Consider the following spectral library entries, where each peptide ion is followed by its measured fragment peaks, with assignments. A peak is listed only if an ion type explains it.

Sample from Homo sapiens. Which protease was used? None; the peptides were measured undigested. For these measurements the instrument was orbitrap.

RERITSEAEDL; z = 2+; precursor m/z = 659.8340
- 132.102: 6.4 (y(1))
- 229.119: 2.0 (y(2)-H2O)
- 247.129: 6.7 (y(2))
- 286.152: 2.9 (b(2))
- 316.114: 2.2 (int AED)
- 442.255: 3.9 (b(3))
- 463.738: 2.3 (b(8)-NH3++)
- 538.309: 2.4 (b(4)-NH3)
- 585.282: 1.6 (b(10)-H2O++)
- 639.357: 4.5 (b(5)-NH3)
- 650.829: 2.9 (precursor-H2O++)
- 715.420: 2.0 (a(6))
- 726.390: 5.7 (b(6)-NH3)
- 743.416: 2.1 (b(6))
- 844.462: 13.4 (a(7))
- 855.432: 24.9 (b(7)-NH3)
- 872.460: 21.1 (b(7))
- 915.498: 5.3 (a(8))
- 926.469: 11.7 (b(8)-NH3)
- 943.498: 6.8 (b(8))
- 1033.518: 2.2 (y(9))
- 1044.539: 18.3 (a(9))
- 1055.512: 12.5 (b(9)-NH3)
- 1072.539: 25.9 (b(9))
- 1170.538: 17.7 (b(10)-NH3)
- 1187.564: 77.4 (b(10))
- 1318.659: 100.0 (precursor)
Estimated confidence: 99%

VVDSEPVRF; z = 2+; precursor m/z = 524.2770
- 120.081: 16.0 (F immonium)
- 166.086: 5.9 (y(1))
- 169.133: 14.1 (int PV-CO)
- 171.149: 69.8 (a(2))
- 187.108: 3.2 (int VD-CO)
- 197.128: 9.3 (int PV)
- 199.144: 13.8 (b(2))
- 203.067: 3.1 (int DS)
- 215.103: 4.7 (int VD)
- 227.103: 3.8 (int EP)
- 305.161: 4.6 (y(2)-NH3)
- 314.172: 2.8 (b(3))
- 322.187: 3.6 (y(2))
- 353.229: 2.9 (int PVR)
- 501.282: 13.0 (y(4)-NH3)
- 518.308: 47.5 (y(4))
- 629.340: 2.6 (y(5)-H2O)
- 647.351: 6.4 (y(5))
- 734.383: 58.3 (y(6))
- 831.400: 4.4 (y(7)-H2O)
- 832.391: 4.4 (y(7)-NH3)
- 849.410: 100.0 (y(7))
- 948.476: 15.3 (y(8))
Estimated confidence: 99%

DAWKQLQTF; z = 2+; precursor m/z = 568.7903
- 120.081: 100.0 (F immonium)
- 159.076: 30.4 (a(2))
- 159.092: 57.5 (W immonium)
- 166.086: 45.9 (y(1))
- 187.071: 9.2 (b(2))
- 214.155: 2.9 (int QL-CO)
- 242.150: 6.3 (int QL)
- 249.124: 7.4 (y(2)-H2O)
- 251.128: 4.0 (b(4)++)
- 267.134: 19.3 (y(2))
- 315.180: 5.2 (int WK)
- 370.209: 3.4 (int QLQ)
- 370.244: 5.2 (int KQL)
- 373.151: 6.1 (b(3))
- 377.182: 3.1 (y(3)-H2O)
- 443.240: 4.1 (int WKQ)
- 498.303: 2.6 (int KQLQ)
- 556.324: 4.1 (int WKQL)
- 611.294: 9.2 (b(5)-H2O)
- 629.304: 18.4 (b(5))
- 725.362: 3.3 (b(6)-NH3)
- 742.389: 10.1 (b(6))
- 764.431: 2.9 (y(6))
Estimated confidence: 99%